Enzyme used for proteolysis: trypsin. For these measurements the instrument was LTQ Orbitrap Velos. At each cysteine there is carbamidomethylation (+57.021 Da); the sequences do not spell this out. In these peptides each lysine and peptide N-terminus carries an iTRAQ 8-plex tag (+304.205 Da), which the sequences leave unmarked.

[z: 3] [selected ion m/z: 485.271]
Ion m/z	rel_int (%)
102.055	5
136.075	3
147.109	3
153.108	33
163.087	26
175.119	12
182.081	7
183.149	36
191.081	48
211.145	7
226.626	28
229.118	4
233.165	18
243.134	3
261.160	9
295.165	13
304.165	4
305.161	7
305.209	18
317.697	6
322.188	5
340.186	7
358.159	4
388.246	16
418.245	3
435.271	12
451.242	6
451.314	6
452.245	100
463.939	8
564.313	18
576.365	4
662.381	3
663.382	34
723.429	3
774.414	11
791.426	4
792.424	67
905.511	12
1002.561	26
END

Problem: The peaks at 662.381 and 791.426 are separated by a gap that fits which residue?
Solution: The peaks are 129.045 apart, matching glutamate (E) with residue mass 129.043.

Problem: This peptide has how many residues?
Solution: Its length is 9 residues.

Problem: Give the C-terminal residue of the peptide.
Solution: Arginine, i.e. R.

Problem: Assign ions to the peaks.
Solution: 175.119 -> y1, 322.188 -> y2, 435.271 -> y3, 564.313 -> y4, 663.382 -> y5, 792.424 -> y6, 905.511 -> y7, 1002.561 -> y8, 452.245 -> b1, 662.381 -> b3, 791.426 -> b4, 305.161 -> y2-NH3, 418.245 -> y3-NH3, 774.414 -> y6-H2O, 463.939 -> p-CH4SO^3+, 183.149 -> int. PL-CO, 211.145 -> int. PL, 229.118 -> int. EV, 233.165 -> int. LF-CO, 243.134 -> int. LE, 261.160 -> int. LF, 340.186 -> int. PLE, 358.159 -> int. EVE, 102.055 -> imm(E)

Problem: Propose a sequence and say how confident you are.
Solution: M[Oxidation]PLEVELFR
ID confidence: 0.99

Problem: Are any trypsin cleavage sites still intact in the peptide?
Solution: Zero missed sites.

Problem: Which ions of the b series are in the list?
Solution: b1, b3 and b4.

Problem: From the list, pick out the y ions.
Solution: y1, y2, y3, y4, y5, y6, y7 and y8.